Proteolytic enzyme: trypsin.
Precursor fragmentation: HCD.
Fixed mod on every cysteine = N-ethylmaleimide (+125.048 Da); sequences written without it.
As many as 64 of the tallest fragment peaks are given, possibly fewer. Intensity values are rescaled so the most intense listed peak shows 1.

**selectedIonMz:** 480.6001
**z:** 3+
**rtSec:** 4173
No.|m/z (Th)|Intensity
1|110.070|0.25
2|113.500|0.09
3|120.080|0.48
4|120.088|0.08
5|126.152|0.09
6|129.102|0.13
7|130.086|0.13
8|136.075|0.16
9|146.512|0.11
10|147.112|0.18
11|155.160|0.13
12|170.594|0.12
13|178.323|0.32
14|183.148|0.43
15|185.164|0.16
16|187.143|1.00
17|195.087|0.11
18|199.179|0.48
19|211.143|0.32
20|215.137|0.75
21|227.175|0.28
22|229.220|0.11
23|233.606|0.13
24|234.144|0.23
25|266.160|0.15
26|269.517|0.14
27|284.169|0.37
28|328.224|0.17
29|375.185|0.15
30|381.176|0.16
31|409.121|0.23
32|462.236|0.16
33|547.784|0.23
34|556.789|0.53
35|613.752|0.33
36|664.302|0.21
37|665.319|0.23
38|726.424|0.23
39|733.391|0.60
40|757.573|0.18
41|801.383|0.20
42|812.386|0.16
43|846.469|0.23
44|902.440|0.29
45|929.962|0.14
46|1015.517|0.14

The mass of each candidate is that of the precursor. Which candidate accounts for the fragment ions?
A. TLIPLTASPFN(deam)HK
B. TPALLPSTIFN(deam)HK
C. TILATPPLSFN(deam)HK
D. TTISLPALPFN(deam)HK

The peptide is TLIPLTASPFN(deam)HK (A). Matched fragment ions of the b and y series: 8 for A, 2 for B, 5 for C and 2 for D.

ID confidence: 95%
What each peak is: Imm-H (110.070), Imm-F (120.080), y1-H2O+ (129.102), y1-NH3+ (130.086), y1+ (147.112), internal IP-CO (183.148), a2+ (187.143), internal LI-CO (199.179), internal IP (211.143), b2+ (215.137), internal LI (227.175), y2-H2O+ (266.160), y2+ (284.169), b3+ (328.224), y10-H2O++ (547.784), y10++ (556.789), y7+ (801.383), y8+ (902.440), y9+ (1015.517)